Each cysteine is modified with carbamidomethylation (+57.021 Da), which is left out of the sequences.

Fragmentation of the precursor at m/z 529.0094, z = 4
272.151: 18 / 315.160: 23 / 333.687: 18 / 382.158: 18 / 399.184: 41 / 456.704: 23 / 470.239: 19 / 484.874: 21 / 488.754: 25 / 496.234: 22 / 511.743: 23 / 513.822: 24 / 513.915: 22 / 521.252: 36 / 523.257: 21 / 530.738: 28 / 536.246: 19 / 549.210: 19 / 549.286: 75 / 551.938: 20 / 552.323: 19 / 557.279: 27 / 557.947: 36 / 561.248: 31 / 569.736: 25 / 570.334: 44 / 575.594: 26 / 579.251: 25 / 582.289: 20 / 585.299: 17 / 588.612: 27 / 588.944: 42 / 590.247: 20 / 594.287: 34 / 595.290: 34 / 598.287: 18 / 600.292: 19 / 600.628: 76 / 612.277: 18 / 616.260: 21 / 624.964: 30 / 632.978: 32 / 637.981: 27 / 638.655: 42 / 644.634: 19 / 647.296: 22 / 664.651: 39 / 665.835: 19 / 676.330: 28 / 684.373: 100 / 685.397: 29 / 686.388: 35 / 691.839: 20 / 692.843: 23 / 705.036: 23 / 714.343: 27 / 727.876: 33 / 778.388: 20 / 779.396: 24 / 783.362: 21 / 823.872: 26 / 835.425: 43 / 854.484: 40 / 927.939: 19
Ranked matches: {"SNLENKNTDNEGINASHKK": "99%"}
Mass error: -5.2 ppm | Explained intensity: 27% | Bonds covered: 9 of 18 | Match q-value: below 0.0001
Interpreted peaks: {"y6-18^2": 333.687, "y10^2": 549.286, "y5-18": 552.323, "y15^3": 557.279, "y5": 570.334, "y11-17^2": 598.287, "y16^3": 600.292, "y17^3": 637.981, "y6": 684.373, "y13^2": 714.343, "y14^2": 778.388, "b7-17": 783.362, "y15^2": 835.425, "y8": 854.484}

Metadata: Sample organism: Flavobacterium sp. F52. Recorded for this sample: strain: DSM2064 (UW101); material: whole cells; medium: minimal A medium with glucose. Proteins were proteolysed with trypsin. These spectra were measured on Orbitrap Fusion.